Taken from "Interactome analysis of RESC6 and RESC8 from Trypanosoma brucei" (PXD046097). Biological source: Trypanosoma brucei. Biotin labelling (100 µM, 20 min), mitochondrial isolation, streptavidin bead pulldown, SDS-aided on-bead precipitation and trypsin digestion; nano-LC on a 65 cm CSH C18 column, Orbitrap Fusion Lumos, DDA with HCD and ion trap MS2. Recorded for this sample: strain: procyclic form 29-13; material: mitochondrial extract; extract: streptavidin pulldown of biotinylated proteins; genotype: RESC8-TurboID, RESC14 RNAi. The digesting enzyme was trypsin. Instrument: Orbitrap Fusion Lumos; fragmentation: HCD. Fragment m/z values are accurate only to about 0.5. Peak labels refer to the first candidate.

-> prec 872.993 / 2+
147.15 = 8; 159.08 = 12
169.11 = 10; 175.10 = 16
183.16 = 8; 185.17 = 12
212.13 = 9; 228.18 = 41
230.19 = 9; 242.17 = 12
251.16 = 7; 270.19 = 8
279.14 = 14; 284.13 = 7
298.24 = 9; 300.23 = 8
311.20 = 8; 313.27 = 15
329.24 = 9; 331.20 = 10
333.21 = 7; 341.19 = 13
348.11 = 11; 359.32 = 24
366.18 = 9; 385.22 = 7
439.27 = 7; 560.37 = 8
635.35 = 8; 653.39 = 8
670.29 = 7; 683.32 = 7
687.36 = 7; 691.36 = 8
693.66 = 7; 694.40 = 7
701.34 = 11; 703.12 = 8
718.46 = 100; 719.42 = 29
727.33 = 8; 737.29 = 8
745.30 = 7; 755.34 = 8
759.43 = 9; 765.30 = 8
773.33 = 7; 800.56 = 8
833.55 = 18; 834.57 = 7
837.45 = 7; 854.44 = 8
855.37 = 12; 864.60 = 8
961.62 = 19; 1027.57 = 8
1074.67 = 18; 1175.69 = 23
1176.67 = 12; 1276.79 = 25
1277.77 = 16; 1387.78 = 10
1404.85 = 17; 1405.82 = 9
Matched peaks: 718.46 y6 | 228.18 b3 | 719.42 y6 iso1 | 1276.79 y11 | 359.32 y3 | 1175.69 y10 | 961.62 y8 | 833.55 y7 | 1074.67 y9 | 1404.85 y12 | 175.10 y1 | 1277.77 y11 iso1 | 313.27 a4 | 341.19 b4 | 1176.67 y10 iso1 | 701.34 y6-NH3 | 1387.78 y12-NH3 | 1405.82 y12 iso1 | 759.43 y13^2 | 703.12 y12^2 | 1027.57 b10 | 270.19 y2-H2O | 653.39 b7-H2O | 834.57 y7 iso1 | 837.45 y15^2
Sequence: AGVIQTTLKDPFDALR (prob. 90%)
Mods: none
Formula: C78H129N21O24
Intensity explained: 58%
Cleavages seen: 11 of 15
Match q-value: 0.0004
Protein match: Uncharacterized protein (Tb11.47.0024, Q387C7)
Position in protein: 615-630
Organism: Trypanosoma brucei
Order taken from the database: G2-V3, P11-D13, A14-L15